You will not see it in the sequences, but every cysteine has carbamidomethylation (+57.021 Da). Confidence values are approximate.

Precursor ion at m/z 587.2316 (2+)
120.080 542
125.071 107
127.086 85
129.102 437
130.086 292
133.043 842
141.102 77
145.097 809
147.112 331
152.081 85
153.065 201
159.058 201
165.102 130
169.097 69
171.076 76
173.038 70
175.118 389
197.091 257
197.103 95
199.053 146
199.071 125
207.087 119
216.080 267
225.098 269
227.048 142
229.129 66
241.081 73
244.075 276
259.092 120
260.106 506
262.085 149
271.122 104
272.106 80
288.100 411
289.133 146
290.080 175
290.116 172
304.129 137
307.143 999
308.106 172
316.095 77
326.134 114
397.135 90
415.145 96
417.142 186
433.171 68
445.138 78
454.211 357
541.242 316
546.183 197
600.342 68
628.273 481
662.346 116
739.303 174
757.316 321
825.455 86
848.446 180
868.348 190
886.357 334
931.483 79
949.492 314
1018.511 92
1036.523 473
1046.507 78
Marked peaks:
* 147.11 = y1
* 307.14 = y2
* 454.21 = y3
* 541.24 = y4
* 271.12 = y4^2+
* 628.27 = y5
* 757.32 = y6
* 886.36 = y7
* 288.10 = b2
* 417.14 = b3
* 546.18 = b4
* 129.10 = y1-18
* 130.09 = y1-17
* 289.13 = y2-18
* 290.12 = y2-17
* 739.30 = y6-18
* 868.35 = y7-18
* 260.11 = a2
* 241.08 = internal EE-18
* 259.09 = internal EE
* 262.09 = internal CE-28
* 290.08 = internal CE
* 308.11 = internal FC
* 120.08 = imm. F
* 133.04 = imm. C(cam)
Proposed sequence: [Delta:H(2)C(2)]-TCEESSFCK 0.90
Monoisotopic mass: 1172.4478 Da
Backbone bonds with an ion: 7 of 8
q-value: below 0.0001
Species: Homo sapiens

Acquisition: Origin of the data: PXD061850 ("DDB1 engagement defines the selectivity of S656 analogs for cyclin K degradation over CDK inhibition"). Source species: Homo sapiens. The study characterises S656, a molecular glue degrader that drives CRL4-dependent degradation of cyclin K, found in a phenotypic screen of primary acute myeloid leukemia specimens. Whole-proteome mass spectrometry compared OCI-AML5 cells treated for 5 hours with 8 µM S656 or DMSO vehicle in biological triplicate. Recorded for this sample: strain: OCI-AML5; material: cells. Protease: trypsin. The peptide ions were fragmented by HCD; the mass spectrometer was Q Exactive HF.